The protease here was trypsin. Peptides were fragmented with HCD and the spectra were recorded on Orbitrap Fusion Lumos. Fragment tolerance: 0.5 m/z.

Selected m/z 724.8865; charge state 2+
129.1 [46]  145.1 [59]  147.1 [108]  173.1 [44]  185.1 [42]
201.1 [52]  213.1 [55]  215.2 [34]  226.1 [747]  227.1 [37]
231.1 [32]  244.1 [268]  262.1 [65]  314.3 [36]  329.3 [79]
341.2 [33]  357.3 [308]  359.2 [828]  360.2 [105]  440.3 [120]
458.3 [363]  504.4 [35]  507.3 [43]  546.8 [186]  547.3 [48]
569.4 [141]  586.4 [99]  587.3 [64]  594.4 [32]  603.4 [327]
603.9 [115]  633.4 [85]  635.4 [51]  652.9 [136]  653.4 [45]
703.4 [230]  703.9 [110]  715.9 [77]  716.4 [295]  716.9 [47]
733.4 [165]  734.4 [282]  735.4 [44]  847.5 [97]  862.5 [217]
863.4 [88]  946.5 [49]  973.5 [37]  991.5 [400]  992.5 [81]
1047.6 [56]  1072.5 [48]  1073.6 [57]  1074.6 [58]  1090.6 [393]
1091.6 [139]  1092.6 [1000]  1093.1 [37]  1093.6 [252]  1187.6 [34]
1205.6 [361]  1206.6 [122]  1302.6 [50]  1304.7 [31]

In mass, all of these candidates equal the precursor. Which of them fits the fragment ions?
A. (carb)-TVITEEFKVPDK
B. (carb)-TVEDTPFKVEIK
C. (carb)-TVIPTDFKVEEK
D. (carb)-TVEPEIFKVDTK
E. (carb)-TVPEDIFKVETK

Which one? A, (carb)-TVITEEFKVPDK. Number of matched b and y ions: 23 for A, 8 for B, 13 for C, 8 for D and 11 for E.

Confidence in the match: good, 85%
Interpreted peaks: 147.1 is y1 | 262.1 is y2 | 359.2 is y3 | 586.4 is y5 | 733.4 is y6 | 862.5 is y7 | 991.5 is y8 | 1092.6 is y9 | 546.8 is y9 2+ | 1205.6 is y10 | 603.4 is y10 2+ | 1304.7 is y11 | 652.9 is y11 2+ | 145.1 is b1 | 244.1 is b2 | 357.3 is b3 | 587.3 is b5 | 863.4 is b7 | 1090.6 is b9 | 1302.6 is b11 | 129.1 is y1-H2O | 341.2 is y3-H2O | 1074.6 is y9-H2O | 226.1 is b2-H2O | 1072.5 is b9-H2O | 1073.6 is b9-NH3 | 329.3 is a3 | 440.3 is b4-H2O or y4-H2O | 458.3 is y4 or b4 | 569.4 is b5-H2O or y5-NH3 | 715.9 is prec-H2O 2+ | 360.2 is y3 M+1 | 992.5 is y8 M+1 | 1091.6 is b9 M+1 | 1206.6 is y10 M+1